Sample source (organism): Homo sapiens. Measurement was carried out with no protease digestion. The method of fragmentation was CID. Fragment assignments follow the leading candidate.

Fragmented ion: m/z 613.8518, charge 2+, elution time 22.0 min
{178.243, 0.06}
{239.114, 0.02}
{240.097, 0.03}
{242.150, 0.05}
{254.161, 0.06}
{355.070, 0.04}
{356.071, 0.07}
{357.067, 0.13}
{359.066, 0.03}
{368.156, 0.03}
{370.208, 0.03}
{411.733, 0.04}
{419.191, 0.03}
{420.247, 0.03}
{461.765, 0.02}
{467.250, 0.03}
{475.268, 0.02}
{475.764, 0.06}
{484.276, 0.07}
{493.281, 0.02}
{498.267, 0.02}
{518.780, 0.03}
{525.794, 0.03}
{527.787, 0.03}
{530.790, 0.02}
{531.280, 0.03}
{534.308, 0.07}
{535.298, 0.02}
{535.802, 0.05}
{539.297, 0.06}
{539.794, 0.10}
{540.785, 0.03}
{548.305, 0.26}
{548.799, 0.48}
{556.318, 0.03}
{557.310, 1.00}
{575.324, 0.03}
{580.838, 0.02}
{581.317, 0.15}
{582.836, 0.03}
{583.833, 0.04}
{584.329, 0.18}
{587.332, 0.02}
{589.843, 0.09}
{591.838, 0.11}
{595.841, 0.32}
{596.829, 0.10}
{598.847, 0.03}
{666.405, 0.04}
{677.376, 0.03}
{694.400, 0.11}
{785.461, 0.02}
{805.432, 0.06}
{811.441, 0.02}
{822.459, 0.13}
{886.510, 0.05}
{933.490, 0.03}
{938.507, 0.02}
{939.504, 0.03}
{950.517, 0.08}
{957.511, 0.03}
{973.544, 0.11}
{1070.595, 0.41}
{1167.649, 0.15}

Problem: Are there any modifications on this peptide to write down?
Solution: None to report.

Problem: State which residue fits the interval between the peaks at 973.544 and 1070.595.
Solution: The spacing comes out at 97.051. That corresponds to proline (P), residue mass 97.053.

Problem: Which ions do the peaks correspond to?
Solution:
| m/z | ion |
|---|---|
| 785.461 | y6 |
| 886.510 | y7 |
| 973.544 | y8 |
| 1070.595 | y9 |
| 535.802 | y9^2+ |
| 254.161 | b2 |
| 420.247 | b7^2+ |
| 484.276 | b8^2+ |
| 548.305 | b9^2+ |
| 242.150 | y2-H2O |
| 370.208 | y3-H2O |
| 498.267 | y4-H2O |
| 581.317 | b5-NH3 |
| 694.400 | b6-NH3 |
| 822.459 | b7-NH3 |
| 411.733 | b7-NH3^2+ |
| 950.517 | b8-NH3 |
| 475.268 | b8-H2O^2+ |
| 475.764 | b8-NH3^2+ |
| 539.297 | b9-H2O^2+ |
| 539.794 | b9-NH3^2+ |

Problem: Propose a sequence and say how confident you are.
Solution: RPSTRIQQQL, probability 0.99

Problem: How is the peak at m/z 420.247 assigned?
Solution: It is b7^2+ at m/z 420.247: the first 7 residues (RPSTRIQ), charge 2+.

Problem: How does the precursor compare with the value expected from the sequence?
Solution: Theory gives m/z 613.8518; the error is then -0.1 ppm.

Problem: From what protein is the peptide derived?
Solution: NF-kappa-B inhibitor alpha (NFKBIA, P25963), residues 260 to 269.

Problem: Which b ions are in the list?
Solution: b2, b7, b8 and b9.